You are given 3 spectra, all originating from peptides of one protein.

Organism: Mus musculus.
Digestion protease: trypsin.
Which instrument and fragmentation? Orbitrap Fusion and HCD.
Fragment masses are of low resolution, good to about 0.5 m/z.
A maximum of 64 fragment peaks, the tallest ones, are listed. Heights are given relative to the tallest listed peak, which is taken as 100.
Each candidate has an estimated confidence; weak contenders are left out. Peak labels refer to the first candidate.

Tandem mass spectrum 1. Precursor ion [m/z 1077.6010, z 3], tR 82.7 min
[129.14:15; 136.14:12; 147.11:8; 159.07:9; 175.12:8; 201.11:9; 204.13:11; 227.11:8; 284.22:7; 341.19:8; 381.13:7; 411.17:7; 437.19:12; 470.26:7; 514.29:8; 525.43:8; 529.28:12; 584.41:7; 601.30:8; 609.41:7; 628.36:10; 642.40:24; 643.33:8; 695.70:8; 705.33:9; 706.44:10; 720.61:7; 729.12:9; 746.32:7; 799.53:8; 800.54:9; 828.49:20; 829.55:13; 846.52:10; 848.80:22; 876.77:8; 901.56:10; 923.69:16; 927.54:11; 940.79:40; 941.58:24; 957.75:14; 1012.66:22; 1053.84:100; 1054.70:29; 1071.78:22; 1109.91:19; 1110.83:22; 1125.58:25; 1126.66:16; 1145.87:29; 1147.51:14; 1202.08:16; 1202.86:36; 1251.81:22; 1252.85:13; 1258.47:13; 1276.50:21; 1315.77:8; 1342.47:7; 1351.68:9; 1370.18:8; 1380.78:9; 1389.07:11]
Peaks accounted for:
y1: 147.11
y2: 204.13
y3++: 159.07
y13++: 729.12
y16++: 848.80
y18++: 940.79
y20++: 1053.84
y23++: 1202.08
y24++: 1251.81
y25++: 1315.77
y26++: 1380.78
b2: 201.11
b6: 601.30
b8: 828.49
b10: 1012.66
b11: 1125.58
b13: 1351.68
y1-H2O: 129.14
y5-NH3: 514.29
y6-H2O: 642.40
b9-H2O: 923.69
b19-H2O++: 927.54
y22++ or y10: 1145.87
precursor-H2O+++: 1071.78
b8 iso1: 829.55
b11 iso1: 1126.66
Sequence: LSAEAEKVLALPEPSPAAPTLRSELELTLGK 99%

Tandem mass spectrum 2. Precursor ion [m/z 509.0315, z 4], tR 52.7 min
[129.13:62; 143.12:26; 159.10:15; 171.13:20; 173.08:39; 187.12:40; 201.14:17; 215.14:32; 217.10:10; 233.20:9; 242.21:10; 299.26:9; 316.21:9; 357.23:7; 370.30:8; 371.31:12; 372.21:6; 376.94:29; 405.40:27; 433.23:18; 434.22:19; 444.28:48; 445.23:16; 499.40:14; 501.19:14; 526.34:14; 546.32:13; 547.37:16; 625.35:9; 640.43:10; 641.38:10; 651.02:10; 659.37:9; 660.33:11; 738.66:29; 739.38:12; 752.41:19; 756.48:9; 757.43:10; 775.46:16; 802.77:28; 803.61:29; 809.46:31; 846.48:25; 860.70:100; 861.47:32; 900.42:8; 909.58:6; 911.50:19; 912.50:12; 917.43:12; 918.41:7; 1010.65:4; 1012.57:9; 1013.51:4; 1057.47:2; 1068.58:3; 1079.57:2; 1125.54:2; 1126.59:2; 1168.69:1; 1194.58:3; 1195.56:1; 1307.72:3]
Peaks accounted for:
y4: 526.34
y6: 752.41
y6++: 376.94
y7: 809.46
y7++: 405.40
y14++: 738.66
y16++: 860.70
b2: 215.14
b10: 1012.57
b11: 1125.54
b13++: 641.38
y1-H2O: 129.13
a2: 187.12
y15++ or b16-NH3++: 802.77
b10 iso1: 1013.51
b11 iso1: 1126.59
Sequence: LTVDEAVRAGLVGPELHEK 99%

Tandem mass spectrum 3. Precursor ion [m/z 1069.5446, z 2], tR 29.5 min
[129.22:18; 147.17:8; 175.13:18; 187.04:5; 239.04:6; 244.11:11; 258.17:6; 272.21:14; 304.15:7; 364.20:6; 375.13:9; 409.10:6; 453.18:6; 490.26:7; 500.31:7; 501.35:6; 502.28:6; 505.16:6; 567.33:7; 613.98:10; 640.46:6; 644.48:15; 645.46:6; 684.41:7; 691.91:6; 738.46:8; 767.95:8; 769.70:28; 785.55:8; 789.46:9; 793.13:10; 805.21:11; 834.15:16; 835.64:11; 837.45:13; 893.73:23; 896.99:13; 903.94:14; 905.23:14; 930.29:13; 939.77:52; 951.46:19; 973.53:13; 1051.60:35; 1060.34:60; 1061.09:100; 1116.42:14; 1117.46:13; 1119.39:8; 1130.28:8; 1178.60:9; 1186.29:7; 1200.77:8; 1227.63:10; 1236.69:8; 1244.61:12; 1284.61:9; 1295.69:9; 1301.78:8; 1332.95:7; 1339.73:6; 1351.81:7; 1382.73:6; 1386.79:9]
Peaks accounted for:
y1: 175.13
y2: 304.15
y3: 375.13
y6: 789.46
y10: 1200.77
y11: 1301.78
y13++: 769.70
y14++: 834.15
b6: 738.46
b7: 837.45
b11: 1236.69
y11-NH3: 1284.61
y12-H2O: 1382.73
y12-H2O++: 691.91
a2: 187.04
precursor-H2O++: 1060.34
Sequence: TLQEEHVTVAQLREEAER 99%

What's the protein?
Plectin (Plec, Q9QXS1).